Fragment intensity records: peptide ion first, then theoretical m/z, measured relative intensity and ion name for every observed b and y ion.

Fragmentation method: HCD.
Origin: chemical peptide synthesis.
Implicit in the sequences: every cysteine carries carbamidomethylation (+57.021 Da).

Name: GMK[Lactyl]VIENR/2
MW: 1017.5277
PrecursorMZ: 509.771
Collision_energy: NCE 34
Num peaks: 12
175.119 14 y1
189.069 9 b2
266.148 1 y4^2
289.162 29 y2
389.185 49 b3
415.740 8 y6^2
418.204 23 y3
481.260 1 y7^2
488.254 3 b4
531.289 86 y4
630.357 100 y5
830.473 58 y6

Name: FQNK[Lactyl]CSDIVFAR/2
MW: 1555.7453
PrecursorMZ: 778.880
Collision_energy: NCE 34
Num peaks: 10
175.119 76 y1
246.156 34 y2
276.134 100 b2
390.177 18 b3
393.224 76 y3
492.293 47 y4
590.293 22 b4
605.377 49 y5
720.404 17 y6
807.436 52 y7

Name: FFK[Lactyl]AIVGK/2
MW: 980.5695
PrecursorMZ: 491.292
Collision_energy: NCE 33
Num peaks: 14
147.113 31 y1
204.134 80 y2
244.166 8 y5^2
295.144 12 b2
303.203 66 y3
344.224 5 y6^2
416.287 29 y4
417.758 25 y7^2
418.239 5 b7^2
487.324 74 y5
495.260 28 b3
566.297 18 b4
687.440 100 y6
834.508 41 y7

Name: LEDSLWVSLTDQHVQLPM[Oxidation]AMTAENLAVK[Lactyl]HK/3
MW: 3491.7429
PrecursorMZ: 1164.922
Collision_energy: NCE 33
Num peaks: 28
147.113 45 y1
243.134 71 b2
284.172 59 y2
358.161 43 b3
445.193 65 b4
484.288 100 y3
558.277 25 b5
583.356 41 y4
654.393 44 y5
744.356 38 b6
767.477 17 y6
814.910 28 y14^2
843.425 22 b7
881.520 24 y7
935.482 17 y16^2
981.502 28 b17^2
1010.563 20 y8
1081.600 22 y9
1156.058 19 b20^2
1182.648 54 y10
1313.688 41 y11
1325.670 42 y23^2
1375.204 32 y24^2
1384.725 36 y12
1387.674 33 b12
1468.244 24 y25^2
1524.786 29 y26^2
1628.813 80 y14

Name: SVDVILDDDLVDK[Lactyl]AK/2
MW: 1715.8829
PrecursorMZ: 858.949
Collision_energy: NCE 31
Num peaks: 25
147.113 5 y1
187.108 46 b2
218.150 7 y2
302.135 100 b3
401.203 50 b4
418.266 18 y3
514.287 12 b5
533.293 24 y4
627.371 1 b6
632.361 9 y5
658.851 1 y11^2
742.398 1 b7
745.445 8 y6
750.377 1 b13^2
857.425 1 b8
860.472 13 y7
972.452 1 b9
975.499 12 y8
1085.536 1 b10
1090.526 31 y9
1203.610 43 y10
1316.694 23 y11
1415.763 2 y12
1499.748 1 b13
1530.790 2 y13

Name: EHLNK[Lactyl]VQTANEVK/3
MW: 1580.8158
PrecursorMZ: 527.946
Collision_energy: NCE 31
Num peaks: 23
147.113 40 y1
246.181 30 y2
267.109 36 b2
331.179 3 y6^2
347.680 64 b5^2
375.224 5 y3
380.193 20 b3
395.209 9 y7^2
461.243 7 b7^2
489.267 28 y4
494.236 33 b4
511.767 6 b8^2
544.801 2 y9^2
560.304 24 y5
661.352 83 y6
668.828 2 b11^2
694.352 100 b5
789.410 53 y7
793.420 22 b6
888.479 6 y8
921.479 4 b7
1022.527 1 b8
1207.607 1 b10

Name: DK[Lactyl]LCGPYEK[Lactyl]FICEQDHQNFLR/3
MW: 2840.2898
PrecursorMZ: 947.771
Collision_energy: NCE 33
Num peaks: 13
175.119 15 y1
288.203 4 y2
316.150 100 b2
429.234 34 b3
435.271 5 y3
549.314 12 y4
646.286 3 b5
677.373 12 y5
814.432 36 y6
929.459 13 y7
1057.517 16 y8
1127.023 19 y17^2
1186.560 15 y9

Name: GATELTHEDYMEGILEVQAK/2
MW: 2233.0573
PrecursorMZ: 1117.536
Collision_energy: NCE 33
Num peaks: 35
147.113 28 y1
218.150 58 y2
230.114 19 b3
346.208 52 y3
359.156 19 b4
445.277 63 y4
573.288 10 b6
574.320 34 y5
687.404 48 y6
689.285 11 b12^2
710.347 29 b7
717.796 32 b13^2
774.338 18 b14^2
831.396 26 y14^2
839.389 38 b8
857.509 26 y8
881.919 16 y15^2
938.461 14 y16^2
954.416 45 b9
986.552 11 y9
1044.483 8 b19^2
1117.480 80 b10
1117.592 24 y10
1248.520 36 b11
1280.656 19 y11
1377.563 37 b12
1395.682 34 y12
1434.584 100 b13
1524.725 31 y13
1547.668 55 b14
1660.752 23 b15
1661.784 44 y14
1762.832 23 y15
1789.795 26 b16
1888.863 9 b17

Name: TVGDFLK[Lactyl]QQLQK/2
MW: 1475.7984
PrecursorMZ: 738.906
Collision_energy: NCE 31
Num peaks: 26
147.113 41 y1
201.123 96 b2
258.145 36 b3
275.171 29 y2
373.172 30 b4
388.255 31 y3
422.748 1 y6^2
479.290 7 y7^2
516.314 25 y4
520.240 6 b5
552.824 5 y8^2
601.824 1 b10^2
610.338 4 y9^2
633.324 17 b6
644.373 60 y5
665.854 1 b11^2
833.440 1 b7
844.489 73 y6
957.573 39 y7
961.499 2 b8
1089.557 3 b9
1104.641 26 y8
1202.642 3 b10
1219.668 9 y9
1276.690 100 y10
1375.758 2 y11

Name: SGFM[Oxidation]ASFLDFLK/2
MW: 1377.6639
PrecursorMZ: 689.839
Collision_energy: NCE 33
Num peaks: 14
145.061 6 b2
147.113 53 y1
260.197 25 y2
292.129 70 b3
407.265 30 y3
439.165 18 b4
510.202 5 b5
522.292 25 y4
635.376 22 y5
782.445 27 y6
869.477 75 y7
940.514 100 y8
1087.549 26 y9
1234.618 4 y10

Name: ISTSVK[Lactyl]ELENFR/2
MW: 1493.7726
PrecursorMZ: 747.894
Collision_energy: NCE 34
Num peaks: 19
175.119 20 y1
201.123 12 b2
302.171 3 b3
322.187 7 y2
389.203 2 b4
409.219 4 b7^2
436.230 14 y3
488.271 2 b5
504.261 8 y7^2
553.796 3 y8^2
565.273 20 y4
647.836 1 y10^2
678.357 34 y5
807.400 59 y6
1007.516 100 y7
1106.584 27 y8
1193.616 31 y9
1294.664 18 y10
1381.696 17 y11

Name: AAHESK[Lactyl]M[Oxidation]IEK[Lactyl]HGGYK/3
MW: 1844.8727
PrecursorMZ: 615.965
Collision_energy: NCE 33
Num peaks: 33
143.081 8 b2
147.113 58 y1
280.140 72 b3
281.143 30 y5^2
310.176 16 y2
348.669 38 b6^2
367.198 12 y3
381.201 9 y6^2
409.183 40 b4
422.187 28 b7^2
424.219 85 y4
445.722 12 y7^2
496.215 18 b5
502.264 6 y8^2
561.278 93 y5
575.782 13 y9^2
675.840 11 y10^2
696.331 59 b6
719.356 23 y11^2
740.348 6 b12^2
761.394 96 y6
768.859 12 b13^2
783.877 23 y12^2
843.367 39 b7
850.391 5 b14^2
852.406 11 y13^2
887.925 5 y14^2
890.437 100 y7
956.451 15 b8
1003.521 64 y8
1085.493 14 b9
1150.556 15 y9
1285.609 7 b10